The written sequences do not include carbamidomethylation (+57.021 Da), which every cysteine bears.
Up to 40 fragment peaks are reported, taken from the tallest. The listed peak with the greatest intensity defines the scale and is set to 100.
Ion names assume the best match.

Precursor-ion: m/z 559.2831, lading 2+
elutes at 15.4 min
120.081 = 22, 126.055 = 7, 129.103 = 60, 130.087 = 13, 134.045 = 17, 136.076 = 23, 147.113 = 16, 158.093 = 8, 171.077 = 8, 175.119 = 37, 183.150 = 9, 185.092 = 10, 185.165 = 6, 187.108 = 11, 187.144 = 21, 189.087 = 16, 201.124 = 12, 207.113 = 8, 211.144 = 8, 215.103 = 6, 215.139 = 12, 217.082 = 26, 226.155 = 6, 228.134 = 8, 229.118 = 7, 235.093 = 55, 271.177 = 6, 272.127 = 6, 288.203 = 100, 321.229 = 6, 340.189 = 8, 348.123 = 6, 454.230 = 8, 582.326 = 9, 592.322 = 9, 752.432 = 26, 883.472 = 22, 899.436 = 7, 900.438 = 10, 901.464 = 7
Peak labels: 134.045 (y1) | 235.093 (y2) | 226.155 (b2) | 582.326 (b5) | 752.432 (b7) | 883.472 (b8) | 217.082 (y2-H2O) | 348.123 (y3-H2O) | 321.229 (b3-H2O) | 340.189 (internal PLE) | 454.230 (internal PLEN)
Best candidate: KPLENLGMTD
Est. probability: 99%
Close rivals: none found
Mods: none
Mass error: +2.8 ppm
Share of listed intensity explained: 28%
Backbone bonds with an ion: 5 of 9
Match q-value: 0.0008
Measured neutral mass: 1116.552 Da
Stretches of unproven order: K1-P2, L3-N5, L6-G7

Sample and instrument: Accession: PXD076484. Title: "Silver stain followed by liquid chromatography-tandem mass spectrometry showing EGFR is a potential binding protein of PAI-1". The sample was prepared from Homo sapiens. Experimental condition: strain: Panc-1; material: pancreatic ductal adenocarcinoma cells; treatment: pull-down with bait Flag-PAI-1; extract: anti-Flag immunoprecipitate. The digesting enzyme was trypsin. The instrument was Q Exactive Plus, and the fragmentation method was HCD.